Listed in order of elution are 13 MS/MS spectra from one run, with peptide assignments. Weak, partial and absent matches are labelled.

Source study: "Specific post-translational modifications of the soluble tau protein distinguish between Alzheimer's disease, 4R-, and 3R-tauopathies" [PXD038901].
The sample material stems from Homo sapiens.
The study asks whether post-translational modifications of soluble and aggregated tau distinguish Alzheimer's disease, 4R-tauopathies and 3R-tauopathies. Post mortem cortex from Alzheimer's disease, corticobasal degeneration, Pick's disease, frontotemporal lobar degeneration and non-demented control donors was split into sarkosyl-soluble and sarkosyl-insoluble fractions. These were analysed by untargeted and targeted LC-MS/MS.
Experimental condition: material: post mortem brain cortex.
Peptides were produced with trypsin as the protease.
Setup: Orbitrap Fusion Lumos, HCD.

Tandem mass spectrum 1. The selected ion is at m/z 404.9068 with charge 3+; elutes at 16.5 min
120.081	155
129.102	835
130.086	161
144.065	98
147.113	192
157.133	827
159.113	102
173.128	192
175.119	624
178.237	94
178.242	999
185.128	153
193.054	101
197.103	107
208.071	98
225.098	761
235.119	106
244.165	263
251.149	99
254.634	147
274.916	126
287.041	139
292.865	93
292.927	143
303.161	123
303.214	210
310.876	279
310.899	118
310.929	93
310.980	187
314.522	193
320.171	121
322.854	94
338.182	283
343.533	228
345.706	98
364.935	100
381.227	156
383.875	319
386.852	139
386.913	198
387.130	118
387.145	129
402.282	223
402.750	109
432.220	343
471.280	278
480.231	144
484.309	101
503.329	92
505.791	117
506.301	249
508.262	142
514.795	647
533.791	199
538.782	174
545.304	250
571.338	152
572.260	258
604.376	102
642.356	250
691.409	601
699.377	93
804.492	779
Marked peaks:
y1: 175.119
y2: 303.214
y3: 402.282
y4: 503.329
y5: 604.376
y6: 691.409
y7: 804.492
y7++: 402.750
y8++: 471.280
y8+++: 314.522
y9++: 514.795
y9+++: 343.533
y10++: 571.338
y10+++: 381.227
b2: 185.128
y9-H2O++: 505.791
a2: 157.133
a3: 244.165
LSH-H2O internal: 320.171
LSH internal: 338.182
Assignment: ALSHLSTTVKR, confident
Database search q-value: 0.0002 | Protein match: Rap guanine nucleotide exchange factor 4 (RAPGEF4, Q8WZA2)

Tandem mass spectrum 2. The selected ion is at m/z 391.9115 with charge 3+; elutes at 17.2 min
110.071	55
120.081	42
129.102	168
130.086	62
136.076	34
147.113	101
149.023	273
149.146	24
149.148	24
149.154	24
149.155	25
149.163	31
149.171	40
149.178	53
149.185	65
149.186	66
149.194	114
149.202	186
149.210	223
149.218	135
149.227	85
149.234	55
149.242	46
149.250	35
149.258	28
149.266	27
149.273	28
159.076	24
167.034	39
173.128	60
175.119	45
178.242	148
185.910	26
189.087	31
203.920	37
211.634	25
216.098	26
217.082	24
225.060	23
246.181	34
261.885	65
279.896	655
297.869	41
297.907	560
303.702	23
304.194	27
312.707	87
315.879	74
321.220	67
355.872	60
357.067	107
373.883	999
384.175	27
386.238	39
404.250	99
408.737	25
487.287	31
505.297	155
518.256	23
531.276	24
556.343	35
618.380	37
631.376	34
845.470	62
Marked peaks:
y1: 147.113
y2: 246.181
y4: 404.250
y5: 505.297
y6: 618.380
b2++: 129.102
b5: 556.343
y1-NH3: 130.086
y5-H2O: 487.287
p-NH3+++: 386.238
Assignment: KKLGELTGTVK, probable
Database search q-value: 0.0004 | Protein match: Mitochondrial import inner membrane translocase subunit TIM44 (TIMM44, O43615)

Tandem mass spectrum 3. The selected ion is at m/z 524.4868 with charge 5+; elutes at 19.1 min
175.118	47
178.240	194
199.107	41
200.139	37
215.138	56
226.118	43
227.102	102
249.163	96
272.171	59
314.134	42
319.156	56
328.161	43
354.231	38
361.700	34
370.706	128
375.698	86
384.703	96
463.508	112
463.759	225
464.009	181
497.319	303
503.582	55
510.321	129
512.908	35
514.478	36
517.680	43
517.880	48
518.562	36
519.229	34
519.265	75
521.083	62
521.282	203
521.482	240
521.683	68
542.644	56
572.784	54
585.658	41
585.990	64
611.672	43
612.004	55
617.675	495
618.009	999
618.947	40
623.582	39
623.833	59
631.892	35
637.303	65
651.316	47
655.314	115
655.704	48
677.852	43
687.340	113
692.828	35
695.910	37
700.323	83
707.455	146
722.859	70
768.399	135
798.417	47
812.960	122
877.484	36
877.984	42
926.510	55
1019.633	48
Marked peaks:
y1: 175.118
y2: 272.171
y4: 497.319
y4++: 249.163
y6: 707.455
y6++: 354.231
y9: 1019.633
y9++: 510.321
y12++: 695.910
y14++: 812.960
y15++: 877.484
y16+++: 617.675
b7: 655.314
b7++: 328.161
b8: 768.399
b8++: 384.703
b3-NH3: 226.118
b7-H2O: 637.303
b7-H2O++: 319.156
b8-H2O++: 375.698
p-NH3^5: 521.083
PES internal: 314.134
y16+++ iso1: 618.009
y15++ iso1: 877.984
Assignment: KGGHSSTLPESFENKPSKPIPKPR, probable
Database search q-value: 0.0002 | Protein match: Ankyrin repeat and sterile alpha motif domain-containing protein 1B (ANKS1B, Q7Z6G8)

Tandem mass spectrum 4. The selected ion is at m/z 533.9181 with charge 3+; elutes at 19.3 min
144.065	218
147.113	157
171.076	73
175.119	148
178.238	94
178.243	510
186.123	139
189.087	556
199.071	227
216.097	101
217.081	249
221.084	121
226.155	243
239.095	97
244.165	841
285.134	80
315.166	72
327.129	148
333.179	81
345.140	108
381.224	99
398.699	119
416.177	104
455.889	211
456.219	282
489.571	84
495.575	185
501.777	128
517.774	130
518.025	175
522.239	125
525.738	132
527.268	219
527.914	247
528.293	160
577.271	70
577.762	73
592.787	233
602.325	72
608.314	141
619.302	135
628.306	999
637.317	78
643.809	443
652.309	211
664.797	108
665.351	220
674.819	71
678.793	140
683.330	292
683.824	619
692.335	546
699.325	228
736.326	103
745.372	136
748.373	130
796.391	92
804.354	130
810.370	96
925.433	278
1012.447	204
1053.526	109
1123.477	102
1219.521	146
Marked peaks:
y1: 147.113
y2: 244.165
y3: 381.224
y4: 528.293
y5: 665.351
y5++: 333.179
y6: 796.391
y6++: 398.699
y7: 925.433
y8: 1053.526
y8++: 527.268
y9++: 592.787
y10++: 628.306
y11++: 692.335
y12+++: 495.575
b2: 217.081
b3: 345.140
b4: 416.177
b7: 804.354
b10: 1219.521
b11++: 678.793
y2-H2O: 226.155
y10-H2O++: 619.302
y11-H2O++: 683.330
y11-NH3++: 683.824
b2-H2O: 199.071
b3-H2O: 327.129
a2: 189.087
p-H2O+++: 527.914
HF internal: 285.134
Assignment: DTQAMKEMHFHPK, confident
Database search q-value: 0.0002 | Protein match: Pyruvate carboxylase, mitochondrial (PC, P11498)

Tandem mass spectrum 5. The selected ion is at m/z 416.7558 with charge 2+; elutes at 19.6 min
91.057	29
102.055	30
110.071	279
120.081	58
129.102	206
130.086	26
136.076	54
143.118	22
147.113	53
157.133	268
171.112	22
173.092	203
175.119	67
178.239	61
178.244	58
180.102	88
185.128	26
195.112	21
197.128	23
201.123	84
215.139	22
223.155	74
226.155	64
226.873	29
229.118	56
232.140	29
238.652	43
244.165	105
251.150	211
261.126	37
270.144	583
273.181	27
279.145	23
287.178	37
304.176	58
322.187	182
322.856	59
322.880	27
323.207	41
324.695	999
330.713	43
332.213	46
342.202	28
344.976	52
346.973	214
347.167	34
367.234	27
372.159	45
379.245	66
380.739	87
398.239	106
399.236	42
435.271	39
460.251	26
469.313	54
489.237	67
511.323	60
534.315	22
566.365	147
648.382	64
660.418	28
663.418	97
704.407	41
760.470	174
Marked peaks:
y1: 175.119
y6: 704.407
immonium F: 120.081
Assignment: KFATLPR, likely
Looks chimeric with: VEIM[Oxidation]PPPPKPK, 3+, precursor 416.91. Ions: y1 147.113, b2 229.118, y2 244.165, b3 342.202, y4 469.313, b4 489.237, y5 566.365, y6 663.418, y7 760.470

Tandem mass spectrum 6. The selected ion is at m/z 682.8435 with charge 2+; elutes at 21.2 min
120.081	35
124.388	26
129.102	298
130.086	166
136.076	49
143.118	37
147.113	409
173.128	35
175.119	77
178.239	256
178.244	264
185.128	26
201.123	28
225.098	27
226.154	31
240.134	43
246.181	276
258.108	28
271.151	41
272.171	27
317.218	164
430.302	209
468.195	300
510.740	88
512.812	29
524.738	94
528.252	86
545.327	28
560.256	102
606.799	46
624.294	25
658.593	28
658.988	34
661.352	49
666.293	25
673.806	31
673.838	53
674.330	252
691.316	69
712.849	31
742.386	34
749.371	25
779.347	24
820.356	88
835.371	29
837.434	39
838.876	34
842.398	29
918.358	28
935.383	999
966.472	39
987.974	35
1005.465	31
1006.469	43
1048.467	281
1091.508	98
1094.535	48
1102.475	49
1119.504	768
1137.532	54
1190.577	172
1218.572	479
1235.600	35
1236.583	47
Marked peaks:
y1: 147.113
y2: 246.181
y3: 317.218
y4: 430.302
y5: 545.327
y7: 837.434
y8: 966.472
y9: 1094.535
b2: 271.151
b4: 528.252
b5: 691.316
b6: 820.356
b7: 935.383
b7++: 468.195
b8: 1048.467
b8++: 524.738
b9: 1119.504
b9++: 560.256
b10: 1218.572
y1-H2O: 129.102
y1-NH3: 130.086
b7-NH3: 918.358
b9-NH3: 1102.475
a9: 1091.508
a10: 1190.577
p-H2O++: 673.838
p-NH3++: 674.330
IA internal: 185.128
QE internal: 258.108
immonium Y: 136.076
Assignment: NRQEYEDIAVK, confident
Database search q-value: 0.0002 | Protein match: UDP-N-acetylglucosamine--peptide N-acetylglucosaminyltransferase 110 kDa subunit (OGT, O15294)

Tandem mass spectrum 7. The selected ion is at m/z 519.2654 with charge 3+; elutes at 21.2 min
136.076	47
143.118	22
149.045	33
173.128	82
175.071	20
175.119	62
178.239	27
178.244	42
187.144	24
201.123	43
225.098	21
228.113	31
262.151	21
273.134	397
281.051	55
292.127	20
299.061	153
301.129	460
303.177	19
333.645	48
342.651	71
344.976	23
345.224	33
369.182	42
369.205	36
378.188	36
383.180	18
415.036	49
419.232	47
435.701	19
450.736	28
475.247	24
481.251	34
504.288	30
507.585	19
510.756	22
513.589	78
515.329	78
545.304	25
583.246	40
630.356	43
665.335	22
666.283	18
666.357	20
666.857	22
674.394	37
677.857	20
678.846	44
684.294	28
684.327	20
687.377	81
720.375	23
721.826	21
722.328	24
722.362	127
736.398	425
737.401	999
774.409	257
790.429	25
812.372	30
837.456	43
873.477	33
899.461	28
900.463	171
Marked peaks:
y1: 175.119
y3: 345.224
y5: 515.329
b5: 583.246
b5++: 292.127
b6: 684.294
b6++: 342.651
b8++: 435.701
b6-H2O: 666.283
b6-H2O++: 333.645
b7-H2O++: 383.180
a2: 175.071
p-NH3+++: 513.589
Assignment: DSKDHTVSGNGLGIR, probable
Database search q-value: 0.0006 | Protein match: Protein piccolo (PCLO, Q9Y6V0)

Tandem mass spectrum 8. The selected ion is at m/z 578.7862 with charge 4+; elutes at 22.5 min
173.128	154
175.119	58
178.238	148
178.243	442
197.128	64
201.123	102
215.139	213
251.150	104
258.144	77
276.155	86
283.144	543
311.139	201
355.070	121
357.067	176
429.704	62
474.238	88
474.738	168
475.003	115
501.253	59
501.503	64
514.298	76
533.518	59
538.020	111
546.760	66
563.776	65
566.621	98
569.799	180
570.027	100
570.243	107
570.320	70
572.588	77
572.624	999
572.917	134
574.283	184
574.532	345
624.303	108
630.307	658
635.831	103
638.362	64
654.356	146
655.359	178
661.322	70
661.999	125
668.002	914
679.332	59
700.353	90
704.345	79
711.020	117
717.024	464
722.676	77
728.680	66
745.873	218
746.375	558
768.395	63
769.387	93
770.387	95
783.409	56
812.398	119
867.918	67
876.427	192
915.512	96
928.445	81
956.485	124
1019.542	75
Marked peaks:
y10++: 635.831
y11++: 700.353
y13++: 812.398
y14++: 876.427
y15+++: 630.307
y16+++: 668.002
y16++++: 501.253
y17+++: 717.024
y17++++: 538.020
b2: 311.139
b17+++: 722.676
y14-NH3++: 867.918
a2: 283.144
p-H2O++++: 574.283
p-NH3++++: 574.532
y16++++ iso1: 501.503
Assignment: YFLHQSHEEREHAEKLMK, probable
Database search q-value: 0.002 | Protein match: Ferritin heavy chain (FTH1, P02794)

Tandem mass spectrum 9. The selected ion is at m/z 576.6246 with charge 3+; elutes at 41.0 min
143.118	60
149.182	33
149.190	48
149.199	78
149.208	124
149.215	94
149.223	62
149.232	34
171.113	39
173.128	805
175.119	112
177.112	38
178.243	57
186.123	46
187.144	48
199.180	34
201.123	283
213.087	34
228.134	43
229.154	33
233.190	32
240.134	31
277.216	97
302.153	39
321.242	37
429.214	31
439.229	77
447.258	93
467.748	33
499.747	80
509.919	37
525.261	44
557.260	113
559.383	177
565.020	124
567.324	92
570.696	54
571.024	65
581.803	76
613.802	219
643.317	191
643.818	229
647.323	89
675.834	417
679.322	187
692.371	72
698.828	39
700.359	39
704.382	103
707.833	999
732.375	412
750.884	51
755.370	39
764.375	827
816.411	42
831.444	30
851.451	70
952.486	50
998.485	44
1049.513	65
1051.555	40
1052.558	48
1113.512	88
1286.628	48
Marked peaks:
y1: 175.119
y3: 439.229
y4: 567.324
y5: 704.382
y6: 851.451
y7: 998.485
y7++: 499.747
y8: 1113.512
y8++: 557.260
y9++: 613.802
y10++: 679.322
y11++: 707.833
y12++: 764.375
y12+++: 509.919
b2: 201.123
y7-CH4SO++: 467.748
y8-CH4SO: 1049.513
y8-CH4SO++: 525.261
y9-CH4SO++: 581.803
y10-CH4SO++: 647.323
y11-CH4SO++: 675.834
y11-H2O++: 698.828
y12-CH4SO++: 732.375
y12-H2O++: 755.370
a2: 173.128
IG-CO internal: 143.118
IG internal: 171.113
IGM internal: 302.153
Assignment: SIIGMIDM[Oxidation]FHKYTR, confident
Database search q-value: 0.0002 | Protein match: Protein S100-A7 (S100A7, P31151)

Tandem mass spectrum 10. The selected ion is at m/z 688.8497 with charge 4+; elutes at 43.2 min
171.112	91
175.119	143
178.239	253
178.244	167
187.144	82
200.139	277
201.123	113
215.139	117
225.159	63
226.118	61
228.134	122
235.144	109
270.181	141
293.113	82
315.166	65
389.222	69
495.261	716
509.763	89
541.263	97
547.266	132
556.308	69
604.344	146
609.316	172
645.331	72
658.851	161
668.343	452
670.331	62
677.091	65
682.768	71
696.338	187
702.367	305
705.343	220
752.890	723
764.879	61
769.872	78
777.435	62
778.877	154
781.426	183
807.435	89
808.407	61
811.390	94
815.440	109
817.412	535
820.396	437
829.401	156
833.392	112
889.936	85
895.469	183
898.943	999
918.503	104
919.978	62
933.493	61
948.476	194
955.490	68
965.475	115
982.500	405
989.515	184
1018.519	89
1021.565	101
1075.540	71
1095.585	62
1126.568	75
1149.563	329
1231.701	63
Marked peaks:
y6: 668.343
y7: 781.426
y8: 895.469
y9: 982.500
y10: 1095.585
b3: 315.166
b5: 556.308
b13++: 705.343
b14++: 778.877
b15++: 829.401
y6-CH4SO: 604.344
y9-CH4SO: 918.503
y9-NH3: 965.475
b13-H2O++: 696.338
b14-H2O++: 769.872
b15-H2O++: 820.396
Assignment: EGKLQPHEFQGGTFTISNLGM[Oxidation]FGIK, probable
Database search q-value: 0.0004 | Protein match: Dihydrolipoyllysine-residue acetyltransferase component of pyruvate dehydrogenase complex, mitochondrial (DLAT, P10515)

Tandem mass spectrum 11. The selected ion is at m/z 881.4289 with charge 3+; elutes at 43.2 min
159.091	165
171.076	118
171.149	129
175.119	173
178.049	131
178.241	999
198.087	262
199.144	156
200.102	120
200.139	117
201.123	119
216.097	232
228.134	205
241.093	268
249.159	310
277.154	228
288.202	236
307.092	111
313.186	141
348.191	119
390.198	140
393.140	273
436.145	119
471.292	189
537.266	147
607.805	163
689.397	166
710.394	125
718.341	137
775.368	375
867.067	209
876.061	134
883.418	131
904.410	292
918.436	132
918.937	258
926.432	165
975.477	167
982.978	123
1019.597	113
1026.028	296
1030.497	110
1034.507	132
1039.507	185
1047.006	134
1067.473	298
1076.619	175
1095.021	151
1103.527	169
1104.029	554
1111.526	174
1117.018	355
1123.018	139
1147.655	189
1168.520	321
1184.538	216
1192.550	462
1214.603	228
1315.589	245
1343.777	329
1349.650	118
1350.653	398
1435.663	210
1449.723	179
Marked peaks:
y1: 175.119
y2: 288.202
y6: 718.341
y7: 775.368
y8: 904.410
y9: 1067.473
y10: 1168.520
y11: 1315.589
b2: 199.144
b11: 1214.603
b11++: 607.805
b20-H2O++: 1111.526
a2: 171.149
KSP internal: 313.186
immonium W: 159.091
Assignment: VVTEKSPTDWALFTYEGNSNDIR, probable
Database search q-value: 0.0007 | Protein match: Drebrin-like protein (DBNL, Q9UJU6)

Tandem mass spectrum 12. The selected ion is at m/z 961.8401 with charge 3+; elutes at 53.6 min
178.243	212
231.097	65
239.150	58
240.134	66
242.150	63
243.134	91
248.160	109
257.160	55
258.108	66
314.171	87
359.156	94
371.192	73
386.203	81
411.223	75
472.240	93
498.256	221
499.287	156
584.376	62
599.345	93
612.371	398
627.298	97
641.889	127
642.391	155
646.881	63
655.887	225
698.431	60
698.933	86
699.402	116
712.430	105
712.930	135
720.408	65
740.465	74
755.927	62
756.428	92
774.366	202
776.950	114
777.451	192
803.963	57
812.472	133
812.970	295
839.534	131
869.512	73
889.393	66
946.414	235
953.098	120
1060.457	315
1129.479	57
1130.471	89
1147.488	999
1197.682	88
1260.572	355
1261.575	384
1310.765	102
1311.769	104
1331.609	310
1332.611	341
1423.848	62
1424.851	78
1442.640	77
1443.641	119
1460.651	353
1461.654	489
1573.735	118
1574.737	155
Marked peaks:
y2: 248.160
y3: 411.223
y4: 498.256
y5: 627.298
y6: 774.366
y7: 889.393
y8: 946.414
y9: 1060.457
y10: 1147.488
y11: 1260.572
y12: 1331.609
y13: 1460.651
y14: 1573.735
b2: 257.160
b3: 386.203
b4: 499.287
b5: 612.371
b6: 740.465
b7: 839.534
b10: 1197.682
b10++: 599.345
b11: 1310.765
b11++: 655.887
b12: 1423.848
b12++: 712.430
b13++: 776.950
b14++: 812.472
y10-H2O: 1129.479
y10-NH3: 1130.471
y13-H2O: 1442.640
b2-H2O: 239.150
b2-NH3: 240.134
b11-H2O++: 646.881
a5: 584.376
TE internal: 231.097
QL internal: 242.150
EI internal: 243.134
QE internal: 258.108
IEA internal: 314.171
TEQ internal: 359.156
QEI internal: 371.192
TEQL internal: 472.240
b12++ iso1: 712.930
b13++ iso1: 777.451
y11 iso1: 1261.575
b11 iso1: 1311.769
y12 iso1: 1332.611
b12 iso1: 1424.851
y13-H2O iso1: 1443.641
y13 iso1: 1461.654
y14 iso1: 1574.737
Assignment: KQEIIKVTEQLIEAISNGDFESYTK, confident
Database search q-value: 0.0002 | Protein match: Calcium/calmodulin-dependent protein kinase type II subunit alpha (CAMK2A, Q9UQM7)

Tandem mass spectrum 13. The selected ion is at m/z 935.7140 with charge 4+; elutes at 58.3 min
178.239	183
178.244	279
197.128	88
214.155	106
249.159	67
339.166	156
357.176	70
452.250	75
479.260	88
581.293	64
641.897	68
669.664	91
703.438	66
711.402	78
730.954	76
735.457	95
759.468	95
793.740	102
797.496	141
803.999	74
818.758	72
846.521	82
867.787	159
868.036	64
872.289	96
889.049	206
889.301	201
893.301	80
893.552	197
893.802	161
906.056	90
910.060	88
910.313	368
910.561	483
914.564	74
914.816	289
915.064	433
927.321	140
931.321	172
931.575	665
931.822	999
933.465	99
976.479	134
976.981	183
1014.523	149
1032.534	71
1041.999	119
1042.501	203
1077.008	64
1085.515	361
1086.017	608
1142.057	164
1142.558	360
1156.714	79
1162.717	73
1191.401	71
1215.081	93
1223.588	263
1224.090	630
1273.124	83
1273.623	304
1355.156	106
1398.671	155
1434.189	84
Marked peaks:
y4: 479.260
y16++: 976.479
y17++: 1041.999
y18++: 1085.515
y19++: 1142.057
y20++: 1223.588
y21++: 1273.124
b6: 711.402
b9: 1032.534
y18-NH3++: 1077.008
y20-NH3++: 1215.081
b3-NH3: 339.166
b4-NH3: 452.250
b5-NH3: 581.293
b9-H2O: 1014.523
a2: 214.155
y16++ iso1: 976.981
y17++ iso1: 1042.501
y18++ iso1: 1086.017
y19++ iso1: 1142.558
y20++ iso1: 1224.090
Assignment: QINLELYASYVYLSMSYYFDRDDVALKNFAK, probable
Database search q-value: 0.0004 | Protein match: Ferritin heavy chain (FTH1, P02794)